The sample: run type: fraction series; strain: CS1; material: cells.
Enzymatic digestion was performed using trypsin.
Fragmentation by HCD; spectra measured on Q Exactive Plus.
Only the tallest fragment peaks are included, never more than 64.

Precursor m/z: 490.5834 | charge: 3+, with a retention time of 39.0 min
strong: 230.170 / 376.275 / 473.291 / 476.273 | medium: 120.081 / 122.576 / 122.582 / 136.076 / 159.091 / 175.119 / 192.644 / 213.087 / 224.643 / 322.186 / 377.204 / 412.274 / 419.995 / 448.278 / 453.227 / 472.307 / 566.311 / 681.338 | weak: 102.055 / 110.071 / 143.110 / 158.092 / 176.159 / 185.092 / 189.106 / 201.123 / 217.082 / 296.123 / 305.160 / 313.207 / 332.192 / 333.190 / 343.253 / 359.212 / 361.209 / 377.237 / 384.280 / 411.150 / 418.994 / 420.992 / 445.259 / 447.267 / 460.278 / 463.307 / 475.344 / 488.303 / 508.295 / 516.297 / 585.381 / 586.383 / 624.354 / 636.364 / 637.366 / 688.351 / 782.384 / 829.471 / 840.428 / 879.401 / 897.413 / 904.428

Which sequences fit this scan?
[+229.1629]-M[+15.9949]VPDTDLMFR [0.99]

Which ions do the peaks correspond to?
175.119 is y1 | 322.186 is y2 | 453.227 is y3 | 566.311 is y4 | 681.338 is y5 | 782.384 is y6 | 897.413 is y7 | 377.204 is b1 | 476.273 is b2 | 688.351 is b4 | 904.428 is b6 | 158.092 is y1-NH3 | 305.160 is y2-NH3 | 879.401 is y7-H2O | 412.274 is b2-CH4SO | 624.354 is b4-CH4SO | 840.428 is b6-CH4SO | 448.278 is a2 | 120.081 is Imm-F | 230.170 is tag ion

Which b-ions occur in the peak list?
b1, b2, b4 and b6.

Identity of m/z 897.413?
m/z 897.413: y7, the last 7 residues (DTDLMFR), charge 1+.

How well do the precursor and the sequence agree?
The m/z should be 490.5825 in theory, so the error is +1.8 ppm.

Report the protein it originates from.
Outer membrane homotrimeric porin (DQK91_00960, A0A6P1ZL49), residues 119 to 128.